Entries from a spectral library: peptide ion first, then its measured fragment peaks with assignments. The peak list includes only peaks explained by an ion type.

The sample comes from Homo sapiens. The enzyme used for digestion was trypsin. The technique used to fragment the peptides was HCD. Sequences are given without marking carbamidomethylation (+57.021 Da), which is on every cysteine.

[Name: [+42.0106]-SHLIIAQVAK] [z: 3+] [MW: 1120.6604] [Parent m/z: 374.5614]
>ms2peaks
110.071 [55] (Imm-H)
129.103 [390] (y1-H2O)
130.087 [153] (y1-NH3)
147.113 [288] (y1)
200.103 [187] (int. AQ)
200.140 [137] (y2-H2O)
201.124 [76] (y2-NH3)
218.150 [320] (y2)
249.098 [452] (b2-H2O)
267.109 [29] (b2)
299.172 [131] (int. AQV)
317.219 [418] (y3)
362.183 [909] (b3-H2O)
380.196 [100] (b3)
427.271 [141] (y4-H2O)
428.250 [340] (y4-NH3)
445.278 [263] (y4)
475.267 [999] (b4-H2O)
493.278 [174] (b4)
499.287 [73] (y5-NH3)
516.315 [718] (y5)
588.351 [343] (b5-H2O)
606.364 [68] (b5)
629.400 [82] (y6)
659.390 [85] (b6-H2O)
P(correct): 99%